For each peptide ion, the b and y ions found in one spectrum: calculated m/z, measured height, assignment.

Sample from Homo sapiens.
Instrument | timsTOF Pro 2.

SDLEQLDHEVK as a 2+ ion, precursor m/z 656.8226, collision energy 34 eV
316.150 : 81 b3
375.224 : 23 y3
445.193 : 61 b4
512.283 : 28 y4
573.251 : 34 b5
627.310 : 65 y5
686.336 : 37 b6
740.394 : 36 y6
801.362 : 27 b7
868.452 : 100 y7
938.421 : 21 b8
997.495 : 40 y8
1067.464 : 45 b9
1110.579 : 48 y9
1166.532 : 25 b10
1225.606 : 34 y10

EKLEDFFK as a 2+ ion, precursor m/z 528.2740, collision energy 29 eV
294.181 : 9 y2
371.229 : 5 b3
441.250 : 15 y3
500.271 : 6 b4
556.277 : 12 y4
615.298 : 5 b5
685.319 : 36 y5
762.367 : 11 b6
798.403 : 100 y6
909.435 : 4 b7
926.498 : 15 y7

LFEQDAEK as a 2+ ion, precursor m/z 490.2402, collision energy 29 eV
261.160 : 9 b2
276.155 : 20 y2
347.193 : 11 y3
390.202 : 15 b3
462.219 : 18 y4
590.278 : 26 y5
633.288 : 7 b5
704.325 : 12 b6
719.321 : 100 y6
833.368 : 8 b7
866.389 : 69 y7

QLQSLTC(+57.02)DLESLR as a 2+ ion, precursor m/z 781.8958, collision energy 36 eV
242.150 : 13 b2
288.203 : 9 y2
370.208 : 34 b3
375.235 : 27 y3
457.241 : 8 b4
504.278 : 18 y4
570.325 : 9 b5
617.362 : 16 y5
671.372 : 8 b6
732.389 : 28 y6
831.403 : 3 b7
892.419 : 63 y7
946.430 : 6 b8
993.467 : 100 y8
1059.514 : 2 b9
1106.551 : 26 y9
1188.557 : 4 b10
1193.583 : 58 y10
1275.589 : 1 b11
1321.642 : 17 y11
1388.673 : 1 b12
1434.726 : 3 y12

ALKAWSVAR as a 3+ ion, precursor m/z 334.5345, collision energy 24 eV
246.156 : 41 y2
313.223 : 22 b3
345.224 : 24 y3
384.261 : 27 b4
409.238 : 56 y7 2+
414.242 : 22 b8 2+
432.257 : 100 y4
570.340 : 26 b5
618.336 : 26 y5
657.372 : 27 b6
689.373 : 56 y6
817.468 : 33 y7
827.477 : 11 b8

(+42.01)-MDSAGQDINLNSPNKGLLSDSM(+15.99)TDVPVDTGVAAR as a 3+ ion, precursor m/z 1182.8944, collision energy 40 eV
246.156 : 93 y2
317.193 : 34 y3
504.176 : 64 b5
574.331 : 65 y6
632.234 : 71 b6
689.358 : 16 y7
747.261 : 98 b7
860.345 : 47 b8
885.479 : 100 y9
984.547 : 71 y10
1099.574 : 58 y11
1200.622 : 34 y12

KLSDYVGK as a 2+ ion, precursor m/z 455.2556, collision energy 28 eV
204.134 : 8 y2
329.218 : 24 b3
581.293 : 29 y5
607.309 : 11 b5
668.325 : 50 y6
706.377 : 25 b6
763.398 : 24 b7
781.409 : 100 y7

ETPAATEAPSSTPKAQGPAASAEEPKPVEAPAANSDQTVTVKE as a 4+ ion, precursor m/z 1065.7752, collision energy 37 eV
375.224 : 58 y3
399.187 : 78 b4
470.225 : 52 b5
476.271 : 100 y4
571.272 : 61 b6
575.340 : 51 y5
680.341 : 33 y13 2+
700.315 : 42 b7
771.352 : 61 b8
932.458 : 77 b20 2+

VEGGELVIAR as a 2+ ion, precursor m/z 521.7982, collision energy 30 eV
229.118 : 16 b2
246.156 : 24 y2
286.140 : 13 b3
343.161 : 6 b4
359.240 : 44 y3
458.309 : 38 y4
472.204 : 9 b5
571.393 : 30 y5
585.288 : 12 b6
684.356 : 13 b7
700.435 : 9 y6
757.457 : 33 y7
797.440 : 16 b8
814.478 : 100 y8
868.477 : 9 b9
943.521 : 89 y9

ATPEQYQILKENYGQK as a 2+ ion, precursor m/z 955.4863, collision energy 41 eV
332.193 : 100 y3
495.256 : 37 y4
609.299 : 31 y5
690.309 : 28 b6
738.342 : 45 y6
866.437 : 39 y7
931.452 : 72 b8
979.521 : 64 y8
1044.536 : 47 b9
1092.605 : 55 y9
1301.674 : 30 b11
1383.727 : 72 y11

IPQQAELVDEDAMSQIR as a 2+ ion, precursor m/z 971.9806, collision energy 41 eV
467.261 : 71 b4
503.294 : 89 y4
538.298 : 89 b5
634.334 : 80 y5
667.341 : 100 b6
705.371 : 82 y6
780.425 : 44 b7
820.398 : 59 y7
879.493 : 70 b8
949.441 : 15 y8
994.520 : 59 b9
1064.468 : 15 y9
1123.563 : 38 b10
1163.536 : 47 y10
1238.590 : 38 b11
1276.620 : 42 y11
1440.667 : 76 b13